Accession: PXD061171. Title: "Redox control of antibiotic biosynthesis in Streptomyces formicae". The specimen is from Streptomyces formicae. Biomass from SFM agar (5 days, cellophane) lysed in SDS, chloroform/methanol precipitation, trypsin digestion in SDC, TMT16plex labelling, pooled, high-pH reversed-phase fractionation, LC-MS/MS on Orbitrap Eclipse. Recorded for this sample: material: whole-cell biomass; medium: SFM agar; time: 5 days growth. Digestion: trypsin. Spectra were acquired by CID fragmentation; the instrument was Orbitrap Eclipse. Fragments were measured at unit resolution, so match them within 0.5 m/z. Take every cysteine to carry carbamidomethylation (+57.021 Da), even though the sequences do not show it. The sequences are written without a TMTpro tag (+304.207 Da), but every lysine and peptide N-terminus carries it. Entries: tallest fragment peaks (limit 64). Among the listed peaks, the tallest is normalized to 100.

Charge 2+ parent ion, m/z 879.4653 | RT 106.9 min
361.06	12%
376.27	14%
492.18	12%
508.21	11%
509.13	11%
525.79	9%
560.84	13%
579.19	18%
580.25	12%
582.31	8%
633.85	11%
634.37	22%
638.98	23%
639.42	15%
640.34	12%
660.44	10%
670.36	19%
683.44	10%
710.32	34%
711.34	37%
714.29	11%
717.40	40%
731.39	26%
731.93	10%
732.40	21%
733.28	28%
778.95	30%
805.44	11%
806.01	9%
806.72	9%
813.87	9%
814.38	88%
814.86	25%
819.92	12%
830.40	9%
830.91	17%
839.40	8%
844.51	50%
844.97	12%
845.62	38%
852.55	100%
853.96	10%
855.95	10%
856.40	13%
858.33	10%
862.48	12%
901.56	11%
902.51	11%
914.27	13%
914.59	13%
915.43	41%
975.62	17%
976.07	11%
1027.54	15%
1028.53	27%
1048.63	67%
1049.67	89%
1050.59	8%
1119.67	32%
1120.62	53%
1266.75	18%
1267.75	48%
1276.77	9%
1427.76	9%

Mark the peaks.
376.27: b1+
492.18: y4+
639.42: y5+
710.32: y6+
731.39: b4+
839.40: y7-H2O+
844.51: b5+
901.56: b6+
914.27: y8+
1027.54: y9+
1048.63: b7+
1119.67: b8+
1266.75: b9+

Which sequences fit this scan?
ANQILGFAFCEAL 0.99

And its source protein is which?
ATP synthase subunit c (atpE, A0A291QG89), residues 59 to 71.

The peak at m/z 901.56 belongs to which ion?
The annotation at m/z 901.56 is b6+, which stands for the first 6 residues (ANQILG), charge 1+.

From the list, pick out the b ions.
b1, b4, b5, b6, b7, b8 and b9.